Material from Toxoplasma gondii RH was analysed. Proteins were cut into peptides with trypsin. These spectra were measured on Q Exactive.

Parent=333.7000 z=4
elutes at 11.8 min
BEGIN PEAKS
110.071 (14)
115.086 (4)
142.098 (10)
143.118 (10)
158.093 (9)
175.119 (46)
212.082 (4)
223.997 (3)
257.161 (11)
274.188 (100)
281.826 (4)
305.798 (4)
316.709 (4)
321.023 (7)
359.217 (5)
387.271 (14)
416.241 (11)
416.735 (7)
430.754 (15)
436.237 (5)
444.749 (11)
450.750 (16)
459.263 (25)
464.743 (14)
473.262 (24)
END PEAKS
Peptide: IRRPHGNGGIVR
Chance of being right: 99%
Mods: none; Calculated monoisotopic mass: 1330.7694 Da; Intensity explained: 70%; Bond coverage: 6 of 11; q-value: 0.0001; Protein match: 60s ribosomal protein L33-A, putative (BN1205_002620, B9PR43); Location: 76-87; Neutral mass: 1330.771 Da; Order taken from the database: I1-G6
Assignments: Imm-H = 110.071, y1-NH3 = 158.093, y1 = 175.119, y2-NH3 = 257.161, y2 = 274.188, b6++ = 359.217, y3 = 387.271, b7++ = 416.241, b8-NH3++ = 436.237, b8++ = 444.749, b9-NH3++ = 464.743, b9++ = 473.262